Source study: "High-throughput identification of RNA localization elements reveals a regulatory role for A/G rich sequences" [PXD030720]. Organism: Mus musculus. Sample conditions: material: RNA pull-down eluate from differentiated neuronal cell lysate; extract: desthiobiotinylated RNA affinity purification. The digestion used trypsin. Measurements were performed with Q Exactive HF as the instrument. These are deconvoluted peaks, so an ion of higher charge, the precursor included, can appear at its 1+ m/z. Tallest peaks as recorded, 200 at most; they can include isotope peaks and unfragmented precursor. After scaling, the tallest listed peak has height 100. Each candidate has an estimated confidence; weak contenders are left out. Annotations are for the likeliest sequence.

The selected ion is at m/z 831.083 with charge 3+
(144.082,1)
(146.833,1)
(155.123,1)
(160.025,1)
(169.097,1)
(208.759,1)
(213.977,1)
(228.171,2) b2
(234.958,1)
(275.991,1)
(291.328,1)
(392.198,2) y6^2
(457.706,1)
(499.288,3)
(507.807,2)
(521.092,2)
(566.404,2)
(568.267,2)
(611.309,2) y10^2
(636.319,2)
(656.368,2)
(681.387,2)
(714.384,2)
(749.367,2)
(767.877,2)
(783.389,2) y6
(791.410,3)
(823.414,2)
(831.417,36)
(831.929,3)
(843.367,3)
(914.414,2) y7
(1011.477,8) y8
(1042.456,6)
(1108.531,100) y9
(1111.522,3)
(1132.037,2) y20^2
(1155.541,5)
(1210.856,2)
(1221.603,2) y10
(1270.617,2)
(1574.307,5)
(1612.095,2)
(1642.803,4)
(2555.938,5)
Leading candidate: KVPPQNDSFGAQLPPMHQQQSR as its M+1 isotope, fairly confident
Modified residues: none
Theoretical neutral mass: 2489.2234 Da
Explained intensity: 51%
Stretches of unproven order: K1-V2, P3-Q12, H17-R22